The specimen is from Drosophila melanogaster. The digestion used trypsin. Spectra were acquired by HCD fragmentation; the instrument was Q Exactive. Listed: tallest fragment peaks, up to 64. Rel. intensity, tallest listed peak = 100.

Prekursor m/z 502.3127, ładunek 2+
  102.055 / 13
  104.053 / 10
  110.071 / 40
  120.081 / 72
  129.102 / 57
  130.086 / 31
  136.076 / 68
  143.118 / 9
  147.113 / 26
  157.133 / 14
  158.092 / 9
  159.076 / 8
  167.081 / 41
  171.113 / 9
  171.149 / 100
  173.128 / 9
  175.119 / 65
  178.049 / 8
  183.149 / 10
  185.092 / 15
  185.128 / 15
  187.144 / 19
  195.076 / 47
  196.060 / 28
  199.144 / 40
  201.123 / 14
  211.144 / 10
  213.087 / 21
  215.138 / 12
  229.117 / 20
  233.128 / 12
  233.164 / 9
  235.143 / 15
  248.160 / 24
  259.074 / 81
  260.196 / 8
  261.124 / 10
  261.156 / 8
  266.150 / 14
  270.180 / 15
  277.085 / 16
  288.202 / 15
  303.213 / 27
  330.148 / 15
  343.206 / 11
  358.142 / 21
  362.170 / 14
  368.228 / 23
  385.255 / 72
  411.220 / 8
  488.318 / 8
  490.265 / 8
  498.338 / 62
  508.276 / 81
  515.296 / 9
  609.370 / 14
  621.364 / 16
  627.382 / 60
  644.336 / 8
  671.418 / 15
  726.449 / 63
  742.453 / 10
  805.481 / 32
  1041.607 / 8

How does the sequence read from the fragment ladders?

The neutral mass of the precursor (m/z 502.3127, 2+) is 1002.611 Da.

With water plus a proton (19.018) as the starting point, the y ladder from the C-terminus reads:
y1 147.113: +128.095 = K
y2 248.160: +101.047 = T
y3 411.220: +163.060 = Y
y4 508.276: +97.056 = P
y5 621.364: +113.088 = L/I
y7 805.481: +184.117 = a gap that fits A + L/I (order open)
MH+ exceeds the last y ion by 198.14, corresponding to maybe V + V

b series, N-terminal end first, starting from the mass of a proton (1.007):
b2 199.144: +198.137 = maybe V + V
b3 270.180: +71.036 = A

The complement of y 621.364 lies 113.08 from b 270.180: L/I

Partial sequence: <198.137>ALLPYTK. Leu and Ile weigh the same, so both are written L.

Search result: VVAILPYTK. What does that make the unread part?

198.137: VV, 198.137 by calculation
Peptide mass: 1002.611 Da (calculated).

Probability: 99%
Peak annotations:
147.11  y1
248.16  y2
411.22  y3
508.28  y4
621.36  y5
805.48  y7
199.14  b2
270.18  b3
129.10  y1-H2O
130.09  y1-NH3
490.27  y4-H2O
171.15  a2
362.17  int. PYT
136.08  immonium Y